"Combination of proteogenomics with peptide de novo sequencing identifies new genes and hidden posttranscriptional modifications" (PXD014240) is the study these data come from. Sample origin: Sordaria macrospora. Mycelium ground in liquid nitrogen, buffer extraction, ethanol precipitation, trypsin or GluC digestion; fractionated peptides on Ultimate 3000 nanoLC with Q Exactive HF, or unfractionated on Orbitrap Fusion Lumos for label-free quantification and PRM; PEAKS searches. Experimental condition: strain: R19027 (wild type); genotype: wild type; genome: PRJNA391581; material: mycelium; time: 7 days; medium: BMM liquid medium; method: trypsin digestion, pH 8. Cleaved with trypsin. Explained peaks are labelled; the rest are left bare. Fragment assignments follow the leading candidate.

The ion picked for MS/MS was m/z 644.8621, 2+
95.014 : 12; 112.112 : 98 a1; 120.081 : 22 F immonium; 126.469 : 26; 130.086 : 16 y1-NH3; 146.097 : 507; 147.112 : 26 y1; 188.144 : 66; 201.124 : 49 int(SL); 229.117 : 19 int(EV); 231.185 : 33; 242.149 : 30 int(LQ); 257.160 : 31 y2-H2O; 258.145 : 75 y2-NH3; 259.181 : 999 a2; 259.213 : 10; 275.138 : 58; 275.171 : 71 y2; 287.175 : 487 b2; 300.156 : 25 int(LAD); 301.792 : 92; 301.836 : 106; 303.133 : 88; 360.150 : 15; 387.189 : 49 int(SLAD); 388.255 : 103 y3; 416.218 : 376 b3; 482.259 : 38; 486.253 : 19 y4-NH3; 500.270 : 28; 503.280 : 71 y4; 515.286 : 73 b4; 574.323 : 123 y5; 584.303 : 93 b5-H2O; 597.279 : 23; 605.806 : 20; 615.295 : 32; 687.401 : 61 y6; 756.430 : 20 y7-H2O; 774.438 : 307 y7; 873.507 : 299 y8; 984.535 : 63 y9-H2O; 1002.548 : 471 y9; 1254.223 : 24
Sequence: [Delta:H(2)C(2)]-IFEVSLADLQK
Probability: 85%
Competing matches: n/a
Calculated monoisotopic mass: 1287.7075 Da
Precursor error: +1.7 ppm
Cleavages seen: 9 of 10
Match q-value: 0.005
Species: Sordaria macrospora
Residues whose order the peaks leave open: I1-F2